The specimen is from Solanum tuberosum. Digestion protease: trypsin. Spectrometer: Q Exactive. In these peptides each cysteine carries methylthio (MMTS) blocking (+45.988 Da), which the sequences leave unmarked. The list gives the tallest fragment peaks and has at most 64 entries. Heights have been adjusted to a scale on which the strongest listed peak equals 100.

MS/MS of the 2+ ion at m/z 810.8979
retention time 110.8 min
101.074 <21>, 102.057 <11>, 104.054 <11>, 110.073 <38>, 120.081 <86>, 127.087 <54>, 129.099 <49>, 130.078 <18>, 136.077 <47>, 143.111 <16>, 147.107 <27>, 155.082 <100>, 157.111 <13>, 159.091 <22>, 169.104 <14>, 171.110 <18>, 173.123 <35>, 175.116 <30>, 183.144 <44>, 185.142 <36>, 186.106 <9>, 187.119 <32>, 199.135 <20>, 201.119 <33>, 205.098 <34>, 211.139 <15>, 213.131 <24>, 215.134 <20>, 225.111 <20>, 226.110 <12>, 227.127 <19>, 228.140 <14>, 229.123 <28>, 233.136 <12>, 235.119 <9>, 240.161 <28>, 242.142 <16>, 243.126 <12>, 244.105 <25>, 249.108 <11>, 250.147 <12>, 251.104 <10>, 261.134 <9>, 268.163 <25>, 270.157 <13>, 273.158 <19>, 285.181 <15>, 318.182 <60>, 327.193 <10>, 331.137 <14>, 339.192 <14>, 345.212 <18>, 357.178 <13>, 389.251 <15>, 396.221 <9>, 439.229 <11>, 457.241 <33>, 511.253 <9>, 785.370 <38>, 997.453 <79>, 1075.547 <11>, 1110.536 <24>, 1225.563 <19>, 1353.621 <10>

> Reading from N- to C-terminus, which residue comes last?
It is arginine (R).

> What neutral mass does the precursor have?
Neutral mass = 2 × (m/z − 1.00728) = 1619.781 Da.

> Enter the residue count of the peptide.
13 amino acid residues.

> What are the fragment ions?
120.081 immonium F, 127.087 a2, 136.077 immonium Y, 155.082 b2, 159.091 immonium W, 175.116 y1, 268.163 b3, 357.178 int. IQD, 396.221 b4, 511.253 b5, 785.370 y5, 997.453 y7, 1110.536 y8, 1225.563 y9, 1353.621 y10

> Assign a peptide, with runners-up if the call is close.
1. GPIQDLPDYNWFR, probability 99%

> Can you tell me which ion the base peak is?
The ion b2 gives the peak at m/z 155.082; it corresponds to the first 2 residues (GP), charge 1+.

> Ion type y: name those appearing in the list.
y1, y5, y7, y8, y9 and y10.

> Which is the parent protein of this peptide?
mitochondrial processing peptidase (Q9T2S9), residues 514 to 526 (shared; other genes: 2).